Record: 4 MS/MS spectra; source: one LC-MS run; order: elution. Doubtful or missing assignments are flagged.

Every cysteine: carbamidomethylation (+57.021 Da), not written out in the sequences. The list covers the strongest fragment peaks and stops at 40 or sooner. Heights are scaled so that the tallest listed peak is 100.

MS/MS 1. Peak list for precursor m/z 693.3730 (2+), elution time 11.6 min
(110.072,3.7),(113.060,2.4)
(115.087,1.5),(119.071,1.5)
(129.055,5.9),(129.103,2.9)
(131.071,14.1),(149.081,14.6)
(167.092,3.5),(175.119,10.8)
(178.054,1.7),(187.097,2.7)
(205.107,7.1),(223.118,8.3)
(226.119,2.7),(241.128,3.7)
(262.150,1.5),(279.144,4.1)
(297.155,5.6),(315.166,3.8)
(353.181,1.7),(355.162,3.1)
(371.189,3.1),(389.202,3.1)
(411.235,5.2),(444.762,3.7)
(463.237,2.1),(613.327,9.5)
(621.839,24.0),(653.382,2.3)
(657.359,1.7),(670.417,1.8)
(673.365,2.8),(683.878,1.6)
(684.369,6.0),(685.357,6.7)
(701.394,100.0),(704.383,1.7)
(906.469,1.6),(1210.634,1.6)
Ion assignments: y1 +R 175.12 | y5 670.42 | y7²⁺ +FA 444.76 | y11²⁺ 621.84 | y12²⁺ +A 657.36 | b4 297.16 | b12 1210.63 | y5-NH3 653.38 | y11-NH3²⁺ 613.33 | b4-H2O 279.14 | a2 115.09 | precursor-H2O²⁺ 683.88 | precursor-NH3²⁺ 684.37 | APG internal 226.12 | PGAE internal 355.16 | APNK internal 411.24
Sequences that fit:
1) AAPGAEFAPNKRR at M+1, 90%
Modifications: none | Calculated monoisotopic mass: 1383.7371 Da | Matched intensity: 30% | Cleavages seen: 6 of 12 | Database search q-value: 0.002 | Protein: Non-POU domain-containing octamer-binding protein (NONO, Q15233) | Neutral mass: 1384.731 Da (M+1 peak) | Order not fixed by the main ion series: P3-G4, A5-E6, F7-A8, P9-R12

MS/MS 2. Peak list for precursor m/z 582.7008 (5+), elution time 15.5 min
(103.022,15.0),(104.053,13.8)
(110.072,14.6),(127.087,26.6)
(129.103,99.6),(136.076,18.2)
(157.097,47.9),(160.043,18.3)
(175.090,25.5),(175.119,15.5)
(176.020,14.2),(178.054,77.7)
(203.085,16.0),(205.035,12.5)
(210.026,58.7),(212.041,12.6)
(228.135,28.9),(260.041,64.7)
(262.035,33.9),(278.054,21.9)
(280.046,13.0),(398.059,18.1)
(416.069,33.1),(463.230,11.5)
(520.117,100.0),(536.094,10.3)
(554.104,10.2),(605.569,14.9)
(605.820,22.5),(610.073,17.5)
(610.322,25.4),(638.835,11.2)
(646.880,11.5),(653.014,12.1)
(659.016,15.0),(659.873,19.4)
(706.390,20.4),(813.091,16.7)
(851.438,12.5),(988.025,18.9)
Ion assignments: y1 +R 175.12 | y11²⁺ 646.88 | y18²⁺ 988.03 | y18³⁺ 659.02 | y22³⁺ 813.09 | b2 +GV 157.10 | b3 +A 228.14 | a2 129.10 | PVEH internal 463.23 | imm. M 104.05 | imm. H 110.07
Sequences that fit:
1) GVAMNPVEHP[Oxidation]FGGGNHQHIGKPSTIRR, 25%
2) GVAMNPVEHPFGGGNH[Oxidation]QHIGKPSTIRR, 5%
Neutral mass: 2908.468 Da

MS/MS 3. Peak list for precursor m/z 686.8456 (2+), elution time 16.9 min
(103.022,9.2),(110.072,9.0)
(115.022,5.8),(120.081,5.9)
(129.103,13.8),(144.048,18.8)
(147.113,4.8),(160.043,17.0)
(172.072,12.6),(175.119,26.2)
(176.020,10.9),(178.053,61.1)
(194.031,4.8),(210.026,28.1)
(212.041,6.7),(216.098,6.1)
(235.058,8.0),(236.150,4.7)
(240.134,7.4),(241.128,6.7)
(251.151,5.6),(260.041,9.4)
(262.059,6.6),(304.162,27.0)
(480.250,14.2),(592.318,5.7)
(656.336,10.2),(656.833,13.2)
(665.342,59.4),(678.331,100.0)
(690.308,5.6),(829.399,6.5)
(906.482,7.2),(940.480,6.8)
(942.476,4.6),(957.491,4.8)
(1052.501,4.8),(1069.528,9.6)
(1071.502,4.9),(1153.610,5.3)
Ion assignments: y1 +R 175.12 | y2 +E 304.16 | y5 +QEE 690.31 | y7²⁺ +LR 480.25 | b1 +[Carbamyl]-Q 172.07 | b7 940.48 | b8 +E 1069.53 | y8-NH3 1071.50 | b8-NH3 1052.50 | precursor-NH3²⁺ 678.33
Sequences that fit:
1) [Carbamyl]-QLELRQEEER, 85%
Modifications: carbamylation on the N-terminus | Calculated monoisotopic mass: 1371.6743 Da | Matched intensity: 37% | Cleavages seen: 6 of 9 | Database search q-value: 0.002 | Protein: Non-POU domain-containing octamer-binding protein (NONO, Q15233) | Neutral mass: 1371.677 Da | Order not fixed by the main ion series: L2-E3, L4-R5, Q6-E7

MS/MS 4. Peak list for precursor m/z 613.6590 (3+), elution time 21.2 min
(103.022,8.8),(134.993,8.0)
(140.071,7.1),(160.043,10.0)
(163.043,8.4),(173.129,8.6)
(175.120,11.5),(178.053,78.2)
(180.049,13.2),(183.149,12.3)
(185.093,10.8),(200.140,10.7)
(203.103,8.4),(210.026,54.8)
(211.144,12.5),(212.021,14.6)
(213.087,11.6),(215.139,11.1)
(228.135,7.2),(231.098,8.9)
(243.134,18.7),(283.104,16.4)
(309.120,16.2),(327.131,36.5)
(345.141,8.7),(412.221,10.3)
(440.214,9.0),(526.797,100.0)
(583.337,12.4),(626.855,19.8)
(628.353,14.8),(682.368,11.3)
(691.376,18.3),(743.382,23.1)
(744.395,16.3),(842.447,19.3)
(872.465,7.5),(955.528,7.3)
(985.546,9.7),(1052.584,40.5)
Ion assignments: no ion series assigned
Sequences that fit: no peptide assigned
Neutral mass: 1837.955 Da

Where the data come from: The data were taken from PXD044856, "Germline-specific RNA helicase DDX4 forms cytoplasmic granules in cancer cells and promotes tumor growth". This sample is of Homo sapiens origin. The study examines the germline-specific RNA helicase DDX4, which forms cytoplasmic ribonucleoprotein granules in tumors, and identifies its interacting proteins. DDX4 was immunoprecipitated in duplicate and compared with a control IgG immunoprecipitation, followed by LC-MS/MS. Sample conditions: treatment: anti-DDX4 immunoprecipitation; extract: immunoprecipitate. Digestion protease: trypsin. Acquired on LTQ Orbitrap Elite with HCD.